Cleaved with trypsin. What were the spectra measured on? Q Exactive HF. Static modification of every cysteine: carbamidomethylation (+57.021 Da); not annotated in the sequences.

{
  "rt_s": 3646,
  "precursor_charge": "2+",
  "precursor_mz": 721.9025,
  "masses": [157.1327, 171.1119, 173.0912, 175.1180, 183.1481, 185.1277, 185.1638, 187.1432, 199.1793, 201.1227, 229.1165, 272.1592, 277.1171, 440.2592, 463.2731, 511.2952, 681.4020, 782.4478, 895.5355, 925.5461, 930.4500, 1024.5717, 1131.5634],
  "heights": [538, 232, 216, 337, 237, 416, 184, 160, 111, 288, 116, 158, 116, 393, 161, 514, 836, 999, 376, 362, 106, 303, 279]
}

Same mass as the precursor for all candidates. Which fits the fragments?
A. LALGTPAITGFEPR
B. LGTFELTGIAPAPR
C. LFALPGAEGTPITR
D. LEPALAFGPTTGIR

B fits best.

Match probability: 99%
Labelled peaks:
782.4478: y8+
681.4020: y7+
157.1327: internal IA-CO
511.2952: y5+
185.1277: internal IA
440.2592: y4+
895.5355: y9+
175.1180: y1+
1024.5717: y10+
171.1119: b2+
272.1592: b3+
277.1171: internal FE